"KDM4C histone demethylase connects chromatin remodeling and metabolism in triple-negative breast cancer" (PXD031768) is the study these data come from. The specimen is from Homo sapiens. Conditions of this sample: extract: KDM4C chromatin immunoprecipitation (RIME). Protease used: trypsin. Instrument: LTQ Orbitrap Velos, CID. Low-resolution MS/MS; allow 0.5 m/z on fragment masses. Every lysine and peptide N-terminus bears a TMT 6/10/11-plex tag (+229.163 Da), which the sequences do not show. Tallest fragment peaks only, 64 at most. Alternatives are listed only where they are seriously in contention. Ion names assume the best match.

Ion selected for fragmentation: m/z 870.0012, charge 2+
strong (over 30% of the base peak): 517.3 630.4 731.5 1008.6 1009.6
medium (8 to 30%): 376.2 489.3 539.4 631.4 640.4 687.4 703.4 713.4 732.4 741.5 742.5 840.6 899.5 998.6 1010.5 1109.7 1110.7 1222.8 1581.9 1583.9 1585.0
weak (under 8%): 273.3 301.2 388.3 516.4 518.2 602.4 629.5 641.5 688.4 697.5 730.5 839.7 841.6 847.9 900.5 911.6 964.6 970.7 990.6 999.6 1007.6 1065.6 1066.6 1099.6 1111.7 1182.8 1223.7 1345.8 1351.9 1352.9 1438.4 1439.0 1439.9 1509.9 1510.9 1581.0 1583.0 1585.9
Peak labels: 376.2 (y1) | 539.4 (y2) | 640.4 (y3) | 741.5 (y4) | 840.6 (y5) | 911.6 (y6) | 1008.6 (y7) | 1109.7 (y8) | 1222.8 (y9) | 1351.9 (y10) | 1439.0 (y11) | 301.2 (b1) | 388.3 (b2) | 517.3 (b3) | 630.4 (b4) | 731.5 (b5) | 899.5 (b7) | 998.6 (b8) | 1099.6 (b9) | 990.6 (y7-H2O) | 713.4 (b5-H2O) | 1182.8 (b10-H2O) | 1345.8 (b11-H2O) | 273.3 (a1) | 489.3 (a3) | 602.4 (a4) | 703.4 (a5) | 518.2 (b3 iso1) | 631.4 (b4 iso1) | 641.5 (y3 iso1) | 732.4 (b5 iso1) | 742.5 (y4 iso1) | 841.6 (y5 iso1) | 900.5 (b7 iso1) | 999.6 (b8 iso1) | 1009.6 (y7 iso1) | 1110.7 (y8 iso1) | 1223.7 (y9 iso1) | 1352.9 (y10 iso1) | 1439.9 (y11 iso1)
Matches:
1. ASELTPAVTTYK (99%)
Monoisotopic mass: 1737.9918 Da; Bond coverage: 11 of 11; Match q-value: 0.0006; Taxon: Streptococcus sp.; Neutral mass: 1737.988 Da; Peptide ends: one end was not made by the enzyme